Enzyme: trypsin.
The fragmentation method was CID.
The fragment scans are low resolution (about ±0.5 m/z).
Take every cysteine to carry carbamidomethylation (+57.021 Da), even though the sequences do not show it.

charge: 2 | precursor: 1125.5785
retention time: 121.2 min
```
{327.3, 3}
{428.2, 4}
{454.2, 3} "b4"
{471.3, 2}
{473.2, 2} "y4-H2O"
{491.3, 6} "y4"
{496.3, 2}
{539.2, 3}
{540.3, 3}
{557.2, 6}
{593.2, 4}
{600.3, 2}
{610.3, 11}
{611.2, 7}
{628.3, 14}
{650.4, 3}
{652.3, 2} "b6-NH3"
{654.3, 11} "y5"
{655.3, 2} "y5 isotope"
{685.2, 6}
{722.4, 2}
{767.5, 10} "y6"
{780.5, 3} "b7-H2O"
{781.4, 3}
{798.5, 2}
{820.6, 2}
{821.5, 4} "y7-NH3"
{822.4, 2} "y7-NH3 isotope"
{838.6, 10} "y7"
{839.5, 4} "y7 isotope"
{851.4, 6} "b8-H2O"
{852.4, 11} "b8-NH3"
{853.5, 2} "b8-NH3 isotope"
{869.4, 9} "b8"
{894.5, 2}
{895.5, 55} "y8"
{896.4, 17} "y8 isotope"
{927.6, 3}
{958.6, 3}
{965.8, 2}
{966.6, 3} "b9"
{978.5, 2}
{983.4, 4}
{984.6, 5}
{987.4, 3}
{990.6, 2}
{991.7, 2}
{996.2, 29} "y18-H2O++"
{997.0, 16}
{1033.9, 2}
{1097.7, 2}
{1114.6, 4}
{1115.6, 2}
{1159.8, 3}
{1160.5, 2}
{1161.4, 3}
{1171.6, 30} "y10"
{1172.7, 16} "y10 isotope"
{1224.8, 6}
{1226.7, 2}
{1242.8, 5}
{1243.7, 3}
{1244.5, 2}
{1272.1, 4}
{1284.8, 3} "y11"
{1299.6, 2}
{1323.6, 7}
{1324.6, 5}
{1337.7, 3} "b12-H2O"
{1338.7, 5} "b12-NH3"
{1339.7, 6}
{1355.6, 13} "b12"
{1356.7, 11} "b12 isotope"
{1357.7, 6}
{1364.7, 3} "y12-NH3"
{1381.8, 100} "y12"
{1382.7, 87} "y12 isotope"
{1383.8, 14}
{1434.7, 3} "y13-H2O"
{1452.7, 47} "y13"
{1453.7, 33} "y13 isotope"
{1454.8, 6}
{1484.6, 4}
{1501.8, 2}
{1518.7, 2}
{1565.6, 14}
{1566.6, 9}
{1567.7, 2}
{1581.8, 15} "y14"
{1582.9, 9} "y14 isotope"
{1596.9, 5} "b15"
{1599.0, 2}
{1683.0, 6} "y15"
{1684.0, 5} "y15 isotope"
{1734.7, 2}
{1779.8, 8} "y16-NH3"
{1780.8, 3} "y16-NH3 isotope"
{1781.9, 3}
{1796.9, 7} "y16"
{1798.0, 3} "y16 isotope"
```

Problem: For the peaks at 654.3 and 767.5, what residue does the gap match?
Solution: The difference is 113.2, which corresponds to leucine or isoleucine (L/I), residue mass 113.1.

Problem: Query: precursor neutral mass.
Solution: (m/z − 1.00728) × 2 = 2249.142 Da.

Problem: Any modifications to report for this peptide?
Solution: No reportable modification.

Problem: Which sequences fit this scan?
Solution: LQPDNTEAPLYIGALYSEQK 90%